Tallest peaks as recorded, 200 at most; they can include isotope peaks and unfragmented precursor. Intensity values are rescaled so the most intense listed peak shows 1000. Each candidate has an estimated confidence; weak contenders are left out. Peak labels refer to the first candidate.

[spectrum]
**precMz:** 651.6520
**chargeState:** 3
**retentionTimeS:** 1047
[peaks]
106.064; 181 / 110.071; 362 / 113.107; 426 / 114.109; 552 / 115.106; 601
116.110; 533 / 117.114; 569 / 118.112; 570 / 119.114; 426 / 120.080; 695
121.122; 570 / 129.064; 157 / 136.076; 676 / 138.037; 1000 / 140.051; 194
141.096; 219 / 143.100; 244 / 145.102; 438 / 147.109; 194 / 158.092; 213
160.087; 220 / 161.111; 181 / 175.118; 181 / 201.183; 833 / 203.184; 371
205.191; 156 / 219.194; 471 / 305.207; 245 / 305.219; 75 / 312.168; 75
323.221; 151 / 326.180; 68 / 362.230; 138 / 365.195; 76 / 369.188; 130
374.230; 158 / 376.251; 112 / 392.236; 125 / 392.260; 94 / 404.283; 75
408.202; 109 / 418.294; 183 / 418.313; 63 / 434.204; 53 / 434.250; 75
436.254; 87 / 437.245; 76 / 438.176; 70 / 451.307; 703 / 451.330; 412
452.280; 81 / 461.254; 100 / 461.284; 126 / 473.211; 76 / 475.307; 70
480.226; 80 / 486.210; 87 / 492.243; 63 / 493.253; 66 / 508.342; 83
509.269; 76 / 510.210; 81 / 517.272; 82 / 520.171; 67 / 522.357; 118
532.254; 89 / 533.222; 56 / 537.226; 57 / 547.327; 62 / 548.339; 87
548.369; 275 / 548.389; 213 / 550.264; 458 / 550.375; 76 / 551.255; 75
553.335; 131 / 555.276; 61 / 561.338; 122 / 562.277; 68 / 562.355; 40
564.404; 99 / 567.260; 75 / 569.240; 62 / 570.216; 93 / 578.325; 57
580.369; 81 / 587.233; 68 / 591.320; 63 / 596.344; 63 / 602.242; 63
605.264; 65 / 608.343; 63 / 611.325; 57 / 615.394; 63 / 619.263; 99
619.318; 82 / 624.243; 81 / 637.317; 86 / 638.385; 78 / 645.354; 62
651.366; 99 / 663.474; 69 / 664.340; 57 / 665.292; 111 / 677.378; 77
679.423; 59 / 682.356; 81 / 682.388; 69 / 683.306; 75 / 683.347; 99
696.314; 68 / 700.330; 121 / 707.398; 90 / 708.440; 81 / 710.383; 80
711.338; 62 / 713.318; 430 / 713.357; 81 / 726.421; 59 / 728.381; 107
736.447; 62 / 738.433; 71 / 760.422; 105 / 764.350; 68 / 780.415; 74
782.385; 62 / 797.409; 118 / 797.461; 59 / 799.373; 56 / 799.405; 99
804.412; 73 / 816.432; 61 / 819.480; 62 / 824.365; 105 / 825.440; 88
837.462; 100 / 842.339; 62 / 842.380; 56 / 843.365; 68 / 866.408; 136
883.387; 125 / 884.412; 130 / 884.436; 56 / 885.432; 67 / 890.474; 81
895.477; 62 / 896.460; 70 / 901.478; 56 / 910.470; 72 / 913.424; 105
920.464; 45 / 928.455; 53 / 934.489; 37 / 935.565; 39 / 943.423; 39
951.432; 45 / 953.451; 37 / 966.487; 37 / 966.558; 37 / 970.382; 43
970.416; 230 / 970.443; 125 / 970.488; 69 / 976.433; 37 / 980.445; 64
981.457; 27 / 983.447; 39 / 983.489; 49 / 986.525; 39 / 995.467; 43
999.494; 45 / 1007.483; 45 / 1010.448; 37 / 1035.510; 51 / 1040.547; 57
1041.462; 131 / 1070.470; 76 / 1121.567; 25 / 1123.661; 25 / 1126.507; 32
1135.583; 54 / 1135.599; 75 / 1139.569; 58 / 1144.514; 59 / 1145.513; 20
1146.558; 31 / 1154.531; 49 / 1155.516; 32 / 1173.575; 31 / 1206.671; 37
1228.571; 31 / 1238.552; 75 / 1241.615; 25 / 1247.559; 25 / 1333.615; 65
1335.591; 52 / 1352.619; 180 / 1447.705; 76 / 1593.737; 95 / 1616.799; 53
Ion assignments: 175.118 (y1); 550.264 (y6); 713.318 (y7); 970.416 (y10); 1041.462 (y11); 1154.531 (y12); 884.412 (y18 2+); 587.233 (b6); 700.330 (b7); 799.405 (b8); 1040.547 (b11); 532.254 (y6-H2O); 533.222 (y6-NH3); 824.365 (y8-H2O); 569.240 (b6-H2O); 570.216 (b6-NH3); 683.306 (b7-NH3); 966.487 (b10-NH3); 158.092 (a2); 136.076 (immonium Y); 113.107 (reporter ion); 114.109 (reporter ion); 115.106 (reporter ion); 116.110 (reporter ion); 117.114 (reporter ion); 118.112 (reporter ion); 119.114 (reporter ion); 121.122 (reporter ion)
Matches:
1) NAGQDTIVLAGAEYGSGSSR | probable, 90%
Modifications: none
Precursor mass error: +5.4 ppm
Neutral mass: 1951.934 Da
Order not fixed by the main ion series: N1-A2, G3-T6, A12-E13, G15-S19

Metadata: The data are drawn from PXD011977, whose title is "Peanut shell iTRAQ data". Organism(s): Arachis hypogaea. Sample conditions: run type: fraction series; material: shell; extract: high-pH reversed-phase peptide fraction; itraq channels: mixed treatment conditions. Peptides were generated by digestion with trypsin. Data were collected on TripleTOF 5600.